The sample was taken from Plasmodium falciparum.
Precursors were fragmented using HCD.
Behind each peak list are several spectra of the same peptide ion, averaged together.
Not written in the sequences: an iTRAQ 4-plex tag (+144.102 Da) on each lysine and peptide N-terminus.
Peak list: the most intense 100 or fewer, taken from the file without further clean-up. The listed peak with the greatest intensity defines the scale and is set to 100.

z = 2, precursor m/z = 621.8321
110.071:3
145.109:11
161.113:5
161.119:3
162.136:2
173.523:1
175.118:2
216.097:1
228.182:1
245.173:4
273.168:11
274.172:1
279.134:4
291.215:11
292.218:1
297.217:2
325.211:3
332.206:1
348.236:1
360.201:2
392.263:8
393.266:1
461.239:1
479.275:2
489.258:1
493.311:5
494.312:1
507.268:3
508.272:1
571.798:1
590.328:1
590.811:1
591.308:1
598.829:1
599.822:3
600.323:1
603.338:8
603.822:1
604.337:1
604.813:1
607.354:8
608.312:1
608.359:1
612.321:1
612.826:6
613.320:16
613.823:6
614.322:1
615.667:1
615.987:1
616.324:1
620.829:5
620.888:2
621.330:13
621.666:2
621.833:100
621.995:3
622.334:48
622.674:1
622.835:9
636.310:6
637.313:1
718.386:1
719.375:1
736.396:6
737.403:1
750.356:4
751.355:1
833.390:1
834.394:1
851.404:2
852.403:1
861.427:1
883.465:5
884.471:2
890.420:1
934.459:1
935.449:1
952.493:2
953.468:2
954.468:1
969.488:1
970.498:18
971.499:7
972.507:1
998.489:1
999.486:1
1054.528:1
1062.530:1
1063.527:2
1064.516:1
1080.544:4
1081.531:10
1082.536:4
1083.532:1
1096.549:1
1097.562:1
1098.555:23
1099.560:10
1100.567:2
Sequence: QSFENTTK (confident, 99%)
Formula: C48[13C]6H87N13[15N]2O18
Ion assignments: 621.833 [precursor++], 622.334 [precursor++ isotope], 970.498 [y7], 613.320 [precursor-NH3++], 145.109 [cleaved tag], 273.168 [b1], 291.215 [y1], 622.835 [precursor++ 2nd isotope], 392.263 [y2], 607.354 [y4], 971.499 [y7 isotope], 613.823 [precursor-NH3++ isotope], 612.826 [precursor-H2O++], 736.396 [y5], 636.310 [b4], 883.465 [y6], 493.311 [y3], 245.173 [a1], 750.356 [b5], 507.268 [b3], 360.201 [b2], 479.275 [a3], 884.471 [y6 isotope], 953.468 [y7-NH3], 952.493 [y7-H2O], 851.404 [b6], 590.328 [y4-NH3], 737.403 [y5 isotope], 718.386 [y5-H2O], 833.390 [b6-H2O], 637.313 [b4 isotope], 719.375 [y5-NH3], 489.258 [b3-H2O], 393.266 [y2 isotope], 614.322 [precursor-NH3++ 2nd isotope], 216.097 [internal NT], 332.206 [a2], 751.355 [b5 isotope], 292.218 [y1 isotope], 508.272 [b3 isotope], 852.403 [b6 isotope], 972.507 [y7 2nd isotope], 608.359 [y4 isotope], 274.172 [b1 isotope], 494.312 [y3 isotope], 834.394 [b6-H2O isotope], 608.312 [a4], 954.468 [y7-NH3 isotope]